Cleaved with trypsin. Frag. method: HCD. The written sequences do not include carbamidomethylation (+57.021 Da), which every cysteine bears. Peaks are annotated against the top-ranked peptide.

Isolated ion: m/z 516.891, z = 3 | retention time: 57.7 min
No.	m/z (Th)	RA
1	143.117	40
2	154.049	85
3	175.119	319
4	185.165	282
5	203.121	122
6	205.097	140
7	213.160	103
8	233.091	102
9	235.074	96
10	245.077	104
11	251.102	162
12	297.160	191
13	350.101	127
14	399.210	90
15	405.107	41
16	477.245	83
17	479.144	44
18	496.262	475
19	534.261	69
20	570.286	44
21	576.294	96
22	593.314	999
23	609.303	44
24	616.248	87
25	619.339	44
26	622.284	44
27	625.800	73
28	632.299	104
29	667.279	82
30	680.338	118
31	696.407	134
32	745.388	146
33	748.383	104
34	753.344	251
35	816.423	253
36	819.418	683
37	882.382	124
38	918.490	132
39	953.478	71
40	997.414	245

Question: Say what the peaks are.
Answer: 175.119 -> y1; 399.210 -> y3; 496.262 -> y4; 593.314 -> y5; 297.160 -> y5 2+; 753.344 -> y6; 882.382 -> y7; 997.414 -> y8; 616.248 -> y10 2+; 205.097 -> b2; 667.279 -> b6; 576.294 -> y5-NH3; 235.074 -> int SM(ox); 245.077 -> int DE; 350.101 -> int SM(ox)D; 405.107 -> int DEC; 479.144 -> int SM(ox)DE

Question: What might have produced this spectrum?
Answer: FGISM(ox)DECPPSHR, almost certain, 99%
Likely also present: IVAEETTLR (2+), giving 213.160 -> b2; 619.339 -> y5; 748.383 -> y6; 819.418 -> y7; 918.490 -> y8